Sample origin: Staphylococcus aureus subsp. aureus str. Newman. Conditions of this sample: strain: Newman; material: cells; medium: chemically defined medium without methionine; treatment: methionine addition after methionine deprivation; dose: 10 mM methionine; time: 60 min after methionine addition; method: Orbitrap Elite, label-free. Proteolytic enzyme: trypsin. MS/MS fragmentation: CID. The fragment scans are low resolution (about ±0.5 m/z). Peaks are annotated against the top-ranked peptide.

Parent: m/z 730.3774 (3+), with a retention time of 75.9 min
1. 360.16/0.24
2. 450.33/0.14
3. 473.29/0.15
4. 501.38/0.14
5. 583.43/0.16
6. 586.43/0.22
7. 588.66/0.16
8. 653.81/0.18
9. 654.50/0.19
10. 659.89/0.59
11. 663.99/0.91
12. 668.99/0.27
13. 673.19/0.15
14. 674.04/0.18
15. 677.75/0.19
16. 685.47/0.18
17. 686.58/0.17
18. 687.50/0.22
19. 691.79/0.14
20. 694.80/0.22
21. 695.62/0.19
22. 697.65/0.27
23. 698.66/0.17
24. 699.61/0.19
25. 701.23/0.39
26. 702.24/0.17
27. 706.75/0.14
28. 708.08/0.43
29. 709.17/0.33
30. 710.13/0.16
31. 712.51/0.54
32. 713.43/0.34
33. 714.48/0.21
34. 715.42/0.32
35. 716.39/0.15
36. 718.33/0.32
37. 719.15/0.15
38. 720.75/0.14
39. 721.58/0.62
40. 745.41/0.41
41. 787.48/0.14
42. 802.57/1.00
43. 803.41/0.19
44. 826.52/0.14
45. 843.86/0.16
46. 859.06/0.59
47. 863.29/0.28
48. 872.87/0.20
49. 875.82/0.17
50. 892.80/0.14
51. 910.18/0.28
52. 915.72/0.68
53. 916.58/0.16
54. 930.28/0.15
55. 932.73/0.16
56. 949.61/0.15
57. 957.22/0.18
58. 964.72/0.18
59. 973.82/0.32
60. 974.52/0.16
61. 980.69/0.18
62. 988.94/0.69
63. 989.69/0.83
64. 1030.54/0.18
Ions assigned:
b(3) 360.16
b(4) 473.29
y(9)²⁺ 501.38
y(5) 583.43
b(5) 586.43
y(17)³⁺ 659.89
y(12)²⁺ 663.99
y(13)²⁺ 745.41
y(14)²⁺ 802.57
y(15)²⁺ 859.06
y(16)²⁺ 915.72
y(17)²⁺ 988.94
Call: VIM[+15.9949]ILNYPNNPTGYTPTHK
Estimated probability: 99%
Mods: oxidation on M3; Calculated monoisotopic mass: 2188.0987 Da; Intensity explained: 33%; Cleavages seen: 8 of 18; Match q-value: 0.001; Protein: Aspartate transaminase (NWMN_1871, A0A0H3K9C1); Location: 189-207; Taxon: Staphylococcus aureus; Neutral mass: 2188.110 Da